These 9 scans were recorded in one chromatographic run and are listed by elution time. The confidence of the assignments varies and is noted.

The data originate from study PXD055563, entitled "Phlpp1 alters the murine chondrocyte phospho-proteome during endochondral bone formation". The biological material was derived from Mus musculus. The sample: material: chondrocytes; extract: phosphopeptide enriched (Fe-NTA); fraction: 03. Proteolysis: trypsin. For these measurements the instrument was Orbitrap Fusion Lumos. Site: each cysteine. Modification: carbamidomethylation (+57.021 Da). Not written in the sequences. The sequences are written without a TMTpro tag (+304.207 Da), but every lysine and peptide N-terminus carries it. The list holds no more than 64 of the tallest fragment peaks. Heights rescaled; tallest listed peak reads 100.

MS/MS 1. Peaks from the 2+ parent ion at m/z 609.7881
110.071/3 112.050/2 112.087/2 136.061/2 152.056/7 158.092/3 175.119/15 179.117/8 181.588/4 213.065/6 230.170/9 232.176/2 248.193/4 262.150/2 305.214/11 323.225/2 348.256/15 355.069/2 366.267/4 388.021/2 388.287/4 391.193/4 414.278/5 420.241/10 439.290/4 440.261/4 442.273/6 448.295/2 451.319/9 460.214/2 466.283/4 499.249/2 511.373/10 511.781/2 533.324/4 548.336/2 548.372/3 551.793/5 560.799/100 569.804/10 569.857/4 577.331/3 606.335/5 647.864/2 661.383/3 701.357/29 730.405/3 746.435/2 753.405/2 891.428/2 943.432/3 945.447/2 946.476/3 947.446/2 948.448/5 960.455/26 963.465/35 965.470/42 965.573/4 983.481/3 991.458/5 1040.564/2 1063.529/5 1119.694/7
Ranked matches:
- DLQS(ph)SER (prob. 95%)
Calculated monoisotopic mass: 1217.5614 Da
Order not shown by the fragments: S5-E6
Peak assignments: 112.087 imm(R-NH3), 158.092 y1-NH3, 175.119 y1, 305.214 whole tag, 391.193 y3, 420.241 b1, 460.214 y4-H3PO4, 533.324 b2, 560.799 parent-H3PO4^2+, 661.383 b3, 701.357 y6-H3PO4, 730.405 b4-H3PO4, 946.476 b6-H3PO4

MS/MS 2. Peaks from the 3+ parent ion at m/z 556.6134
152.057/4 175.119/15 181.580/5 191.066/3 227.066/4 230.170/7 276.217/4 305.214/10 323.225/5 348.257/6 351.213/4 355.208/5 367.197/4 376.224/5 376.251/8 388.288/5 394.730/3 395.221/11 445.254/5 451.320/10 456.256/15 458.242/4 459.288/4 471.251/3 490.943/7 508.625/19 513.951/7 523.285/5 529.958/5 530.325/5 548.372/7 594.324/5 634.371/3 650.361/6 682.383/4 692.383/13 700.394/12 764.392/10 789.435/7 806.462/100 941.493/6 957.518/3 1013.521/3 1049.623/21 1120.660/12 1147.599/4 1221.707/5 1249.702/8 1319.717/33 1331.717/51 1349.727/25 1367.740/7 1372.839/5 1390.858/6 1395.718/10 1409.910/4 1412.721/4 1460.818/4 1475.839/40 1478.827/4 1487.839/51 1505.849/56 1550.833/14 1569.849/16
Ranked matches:
- AM(ox)AST(ph)PPRPPSR (prob. 95%)
Calculated monoisotopic mass: 1666.8187 Da
Order not shown by the fragments: S4-T5, P7-R8, P9-S11
Peak assignments: 175.119 y1, 305.214 whole tag, 348.257 a1, 351.213 int. PPR, 355.208 y6^2+, 376.251 b1, 394.730 y7-H2O^2+, 395.221 y7-NH3^2+, 445.254 y8-H3PO4^2+, 456.256 y4, 459.288 b2-CH4SO, 523.285 b2, 530.325 b3-CH4SO, 594.324 b3, 692.383 y6-NH3, 764.392 b5-H3PO4, 789.435 y7-NH3, 806.462 y7

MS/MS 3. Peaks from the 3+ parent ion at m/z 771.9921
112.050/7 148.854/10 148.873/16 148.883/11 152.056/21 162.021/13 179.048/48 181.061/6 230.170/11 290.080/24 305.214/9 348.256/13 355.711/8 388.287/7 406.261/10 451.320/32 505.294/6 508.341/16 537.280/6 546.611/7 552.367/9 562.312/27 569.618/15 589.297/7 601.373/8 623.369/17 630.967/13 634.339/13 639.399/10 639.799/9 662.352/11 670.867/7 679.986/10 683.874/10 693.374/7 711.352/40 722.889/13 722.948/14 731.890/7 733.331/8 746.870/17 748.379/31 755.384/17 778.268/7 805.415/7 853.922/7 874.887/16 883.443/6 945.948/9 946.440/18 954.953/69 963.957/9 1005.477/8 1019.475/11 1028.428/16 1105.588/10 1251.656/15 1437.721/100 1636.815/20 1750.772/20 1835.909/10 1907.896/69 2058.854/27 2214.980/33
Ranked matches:
- YREVRDEADAQS(ph)SDEC (prob. 85%)
- YREVRDEADAQSS(ph)DEC (prob. 10%)
Calculated monoisotopic mass: 2312.9541 Da
Order not shown by the fragments: Y1-D6, E7-A8, D9-A10, Q11-E15
Peak assignments, taking the likeliest candidate: 179.048 y1, 290.080 y2-H2O, 305.214 whole tag, 562.312 b6^2+, 662.352 b8^2+, 711.352 b9-NH3^2+, 746.870 b10-NH3^2+, 755.384 b10^2+, 778.268 y7-H3PO4, 853.922 b12-H3PO4^2+, 954.953 b14-H3PO4^2+, 1019.475 b15-H3PO4^2+

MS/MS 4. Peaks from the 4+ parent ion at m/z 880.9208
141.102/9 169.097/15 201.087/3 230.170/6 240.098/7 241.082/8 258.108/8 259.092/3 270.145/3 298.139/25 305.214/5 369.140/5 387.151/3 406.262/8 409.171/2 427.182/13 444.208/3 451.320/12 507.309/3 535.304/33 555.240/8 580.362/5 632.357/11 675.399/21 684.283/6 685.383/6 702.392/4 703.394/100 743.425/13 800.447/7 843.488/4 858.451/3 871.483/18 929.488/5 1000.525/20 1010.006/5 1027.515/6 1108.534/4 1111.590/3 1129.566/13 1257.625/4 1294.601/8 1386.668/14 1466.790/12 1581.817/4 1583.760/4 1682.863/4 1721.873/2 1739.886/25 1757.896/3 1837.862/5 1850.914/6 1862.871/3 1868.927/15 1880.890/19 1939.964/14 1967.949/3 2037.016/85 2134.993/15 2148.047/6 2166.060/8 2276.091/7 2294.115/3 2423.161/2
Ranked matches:
- TEPAPAEEQEPAEGTDQARLS(ph)ADYEK (prob. 98%)
Calculated monoisotopic mass: 3519.6540 Da
Order not shown by the fragments: P11-E13, G14-S21
Peak assignments: 141.102 int. PA-CO, 169.097 int. PA, 201.087 int. AE, 240.098 int. EQ-H2O, 241.082 int. EE-H2O, 258.108 int. EQ, 259.092 int. EE, 298.139 int. EPA, 305.214 whole tag, 369.140 int. EEQ-H2O, 387.151 int. EEQ, 406.262 b1, 427.182 int. PAEE, 451.320 y1, 507.309 a2, 535.304 b2, 555.240 int. PAEEQ, 580.362 y2, 632.357 b3, 675.399 a4, 684.283 int. PAEEQE, 685.383 b4-H2O, 703.394 b4, 743.425 y3, 800.447 b5, 843.488 a6, 858.451 y4, 871.483 b6, 929.488 y5, 1000.525 b7, 1111.590 y7-H3PO4, 1129.566 b8, 1257.625 b9, 1386.668 b10, 1466.790 y10-H3PO4, 1581.817 y11-H3PO4, 1682.863 y12-H3PO4, 1739.886 y13-H3PO4, 1837.862 y13, 1868.927 y14-H3PO4, 1939.964 y15-H3PO4, 2037.016 y16-H3PO4, 2134.993 y16, 2166.060 y17-H3PO4, 2423.161 y19-H3PO4

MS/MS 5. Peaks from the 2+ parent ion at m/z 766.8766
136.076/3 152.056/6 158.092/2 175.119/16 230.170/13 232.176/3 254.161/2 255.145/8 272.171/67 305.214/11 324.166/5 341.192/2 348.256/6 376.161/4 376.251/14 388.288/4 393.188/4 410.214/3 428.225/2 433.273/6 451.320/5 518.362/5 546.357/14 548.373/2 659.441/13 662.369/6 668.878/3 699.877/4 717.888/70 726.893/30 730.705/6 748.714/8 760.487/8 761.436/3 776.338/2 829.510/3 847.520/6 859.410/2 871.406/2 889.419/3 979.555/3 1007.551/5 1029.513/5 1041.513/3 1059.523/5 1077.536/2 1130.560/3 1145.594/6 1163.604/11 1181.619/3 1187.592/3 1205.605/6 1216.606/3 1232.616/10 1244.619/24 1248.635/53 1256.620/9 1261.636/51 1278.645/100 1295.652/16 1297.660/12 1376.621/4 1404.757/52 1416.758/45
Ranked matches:
- AGLLTSCSS(ph)PR (prob. 95%)
Calculated monoisotopic mass: 1531.7390 Da
Order not shown by the fragments: S8-S9
Peak assignments: 158.092 y1-NH3, 175.119 y1, 254.161 y2-H2O, 255.145 y2-NH3, 272.171 y2, 305.214 whole tag, 341.192 y3-H3PO4, 348.256 a1, 376.251 b1, 428.225 y4-H3PO4, 433.273 b2, 518.362 a3, 546.357 b3, 659.441 b4, 717.888 parent-H3PO4^2+, 760.487 b5, 776.338 y7-H3PO4, 829.510 b6-H2O, 847.520 b6, 889.419 y8-H3PO4, 979.555 a7, 1007.551 b7, 1059.523 y10-H3PO4, 1163.604 b9-H3PO4

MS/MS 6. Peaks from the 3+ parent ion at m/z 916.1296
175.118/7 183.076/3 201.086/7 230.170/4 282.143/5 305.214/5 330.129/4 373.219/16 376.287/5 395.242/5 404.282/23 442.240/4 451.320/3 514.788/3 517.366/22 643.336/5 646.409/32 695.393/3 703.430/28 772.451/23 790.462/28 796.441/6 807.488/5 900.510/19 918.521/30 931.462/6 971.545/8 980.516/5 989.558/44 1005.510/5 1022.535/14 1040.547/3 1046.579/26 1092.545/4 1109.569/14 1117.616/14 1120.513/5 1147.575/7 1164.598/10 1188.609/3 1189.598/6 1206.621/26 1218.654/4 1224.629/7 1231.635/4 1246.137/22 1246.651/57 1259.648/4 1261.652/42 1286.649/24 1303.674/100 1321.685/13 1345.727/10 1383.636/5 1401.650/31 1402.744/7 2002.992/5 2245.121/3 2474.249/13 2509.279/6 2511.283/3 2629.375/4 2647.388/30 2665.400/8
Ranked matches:
- VLEGSQAGAEVPPSPETPRS(ph)PTR (prob. 95%)
Calculated monoisotopic mass: 2745.3659 Da
Order not shown by the fragments: P12-S14, P15-S20, P21-T22
Peak assignments: 175.118 y1, 183.076 int. AE-H2O, 201.086 int. AE, 282.143 int. PPS, 305.214 whole tag, 373.219 y3, 376.287 a1, 404.282 b1, 442.240 y4-H3PO4, 517.366 b2, 646.409 b3, 695.393 y6-H3PO4, 703.430 b4, 772.451 b5-H2O, 790.462 b5, 796.441 y7-H3PO4, 900.510 b6-H2O, 918.521 b6, 971.545 b7-H2O, 989.558 b7, 1022.535 y9-H3PO4, 1046.579 b8, 1109.569 y10-H3PO4, 1117.616 b9, 1120.513 y9, 1206.621 y11-H3PO4, 1246.651 b10, 1303.674 y12-H3PO4, 1345.727 b11, 1383.636 y12-H2O, 1401.650 y12, 1402.744 y13-H3PO4, 2002.992 y20-H3PO4, 2245.121 y22-H3PO4

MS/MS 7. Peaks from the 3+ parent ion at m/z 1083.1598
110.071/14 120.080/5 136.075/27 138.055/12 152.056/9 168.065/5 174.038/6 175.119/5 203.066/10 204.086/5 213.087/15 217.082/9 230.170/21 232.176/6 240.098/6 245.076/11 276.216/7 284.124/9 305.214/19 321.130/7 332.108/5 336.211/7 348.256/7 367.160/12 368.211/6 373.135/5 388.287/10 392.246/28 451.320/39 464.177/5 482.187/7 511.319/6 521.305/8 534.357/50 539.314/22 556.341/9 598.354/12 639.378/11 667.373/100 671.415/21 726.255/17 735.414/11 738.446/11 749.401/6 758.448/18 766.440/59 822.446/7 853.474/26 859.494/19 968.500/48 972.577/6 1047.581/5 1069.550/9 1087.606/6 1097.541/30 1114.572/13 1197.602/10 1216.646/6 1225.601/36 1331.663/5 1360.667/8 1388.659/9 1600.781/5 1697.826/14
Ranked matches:
- SFQVSDEQYPDATDEDLT(ph)SHM(ox)K (prob. 45%)
- SFQVSDEQYPDAT(ph)DEDLTSHM(ox)K (prob. 45%)
Peak assignments, taking the likeliest candidate: 110.071 imm(H), 120.080 imm(F), 136.075 imm(Y), 203.066 int. SD, 213.087 int. PD, 217.082 int. TD, 245.076 int. DE, 284.124 int. PDA, 305.214 whole tag, 332.108 int. SDE, 336.211 y3-CH4SO^2+, 368.211 y3^2+, 373.135 int. DEQ, 392.246 b1, 451.320 y1, 511.319 a2, 521.305 b2-H2O, 534.357 y2-CH4SO, 539.314 b2, 598.354 y2, 639.378 a3, 667.373 b3, 671.415 y3-CH4SO, 735.414 y3, 738.446 a4, 758.448 y4-CH4SO, 766.440 b4, 822.446 y4, 853.474 b5, 968.500 b6, 1069.550 a7, 1097.541 b7, 1197.602 a8, 1225.601 b8, 1360.667 a9, 1388.659 b9

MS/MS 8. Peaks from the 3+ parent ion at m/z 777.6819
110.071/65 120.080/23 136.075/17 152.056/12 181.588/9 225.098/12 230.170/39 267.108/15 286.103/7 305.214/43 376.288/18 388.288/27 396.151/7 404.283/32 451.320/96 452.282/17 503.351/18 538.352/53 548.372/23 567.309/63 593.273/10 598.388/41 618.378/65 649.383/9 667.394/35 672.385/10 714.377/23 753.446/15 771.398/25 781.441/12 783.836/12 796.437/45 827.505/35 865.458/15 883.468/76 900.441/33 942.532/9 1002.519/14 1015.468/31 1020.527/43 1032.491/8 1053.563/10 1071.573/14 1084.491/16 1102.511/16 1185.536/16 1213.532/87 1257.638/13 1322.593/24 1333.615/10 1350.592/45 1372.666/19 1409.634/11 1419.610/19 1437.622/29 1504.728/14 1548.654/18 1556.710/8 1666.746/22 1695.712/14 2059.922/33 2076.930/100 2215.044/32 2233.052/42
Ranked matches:
- FDFGEDS(ph)EHSEESK (prob. 99%)
Calculated monoisotopic mass: 2330.0237 Da
Order not shown by the fragments: S7-E8
Peak assignments: 110.071 imm(H), 120.080 imm(F), 225.098 int. HS, 267.108 int. EH, 305.214 whole tag, 451.320 y1, 452.282 b1, 538.352 y2, 567.309 b2, 649.383 y3-H2O, 667.394 y3, 714.377 b3, 771.398 b4, 783.836 b11-H3PO4^2+, 796.437 y4, 865.458 y5-H2O, 883.468 y5, 900.441 b5, 1002.519 y6-H2O, 1015.468 b6, 1020.527 y6, 1084.491 b7-H3PO4, 1213.532 b8-H3PO4, 1333.615 y9-H3PO4, 1350.592 b9-H3PO4, 1437.622 b10-H3PO4, 1666.746 y12-H3PO4, 1695.712 b12-H3PO4

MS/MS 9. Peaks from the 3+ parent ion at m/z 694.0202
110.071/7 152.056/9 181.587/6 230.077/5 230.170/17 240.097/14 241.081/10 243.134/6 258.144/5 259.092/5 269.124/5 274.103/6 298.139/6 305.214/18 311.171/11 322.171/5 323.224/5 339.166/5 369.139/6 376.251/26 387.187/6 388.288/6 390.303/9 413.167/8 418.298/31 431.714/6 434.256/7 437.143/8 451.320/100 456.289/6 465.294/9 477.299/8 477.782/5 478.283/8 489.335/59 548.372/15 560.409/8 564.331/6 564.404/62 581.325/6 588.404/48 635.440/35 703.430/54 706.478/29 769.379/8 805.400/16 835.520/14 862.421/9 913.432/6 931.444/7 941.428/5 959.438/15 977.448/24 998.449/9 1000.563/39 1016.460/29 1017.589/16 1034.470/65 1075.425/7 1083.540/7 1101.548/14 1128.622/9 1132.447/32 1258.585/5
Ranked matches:
- ATSDS(ph)GGDGLEAALK (prob. 90%)
- ATS(ph)DSGGDGLEAALK (prob. 10%)
Calculated monoisotopic mass: 2079.0382 Da
Order not shown by the fragments: D4-D8
Peak assignments, taking the likeliest candidate: 230.077 int. GGD, 243.134 int. LE, 305.214 whole tag, 376.251 b1, 451.320 y1, 477.299 b2, 564.331 b3, 564.404 y2, 635.440 y3, 706.478 y4, 805.400 b6-H3PO4, 835.520 y5, 862.421 b7-H3PO4, 977.448 b8-H3PO4, 1034.470 b9-H3PO4, 1075.425 b8, 1132.447 b9